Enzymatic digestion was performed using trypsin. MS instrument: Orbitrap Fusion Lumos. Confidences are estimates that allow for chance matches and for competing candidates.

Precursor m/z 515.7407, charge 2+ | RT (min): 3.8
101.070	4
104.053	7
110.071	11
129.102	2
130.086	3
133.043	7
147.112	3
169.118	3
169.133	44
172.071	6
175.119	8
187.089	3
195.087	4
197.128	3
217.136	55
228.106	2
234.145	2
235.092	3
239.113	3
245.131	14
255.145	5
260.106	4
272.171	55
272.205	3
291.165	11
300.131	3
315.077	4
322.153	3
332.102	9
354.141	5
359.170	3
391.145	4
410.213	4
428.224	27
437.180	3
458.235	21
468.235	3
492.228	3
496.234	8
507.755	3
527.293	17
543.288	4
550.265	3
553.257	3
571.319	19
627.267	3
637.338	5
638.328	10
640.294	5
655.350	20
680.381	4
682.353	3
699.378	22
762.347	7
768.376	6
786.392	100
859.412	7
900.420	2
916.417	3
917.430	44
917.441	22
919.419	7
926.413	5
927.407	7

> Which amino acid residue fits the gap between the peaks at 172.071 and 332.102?
The gap amounts to 160.031; the matching residue is cysteine (C) with carbamidomethylation at residue mass 160.031.

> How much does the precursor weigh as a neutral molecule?
Evaluating 2 × (m/z − 1.00728) gives 1029.467 Da.

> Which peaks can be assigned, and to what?
175.12 y_1 +R, 272.17 y_2 +P, 458.24 y_4 +GE, 571.32 y_5 +L, 699.38 y_6 +Q, 859.41 y_7 +C(cam), 172.07 b_2 +NG, 332.10 b_3 +C(cam), 255.15 y_2-NH3, 682.35 y_6-NH3, 315.08 b_3-NH3, 101.07 immonium Q, 133.04 immonium C(cam)

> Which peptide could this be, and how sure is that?
NGC(cam)QLGEPR 99%

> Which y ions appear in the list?
y1, y2, y4, y5, y6 and y7.

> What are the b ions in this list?
b2 and b3.

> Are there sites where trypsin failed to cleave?
No, none.

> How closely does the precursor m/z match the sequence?
The theoretical m/z is 515.7404, which gives an error of +0.6 ppm.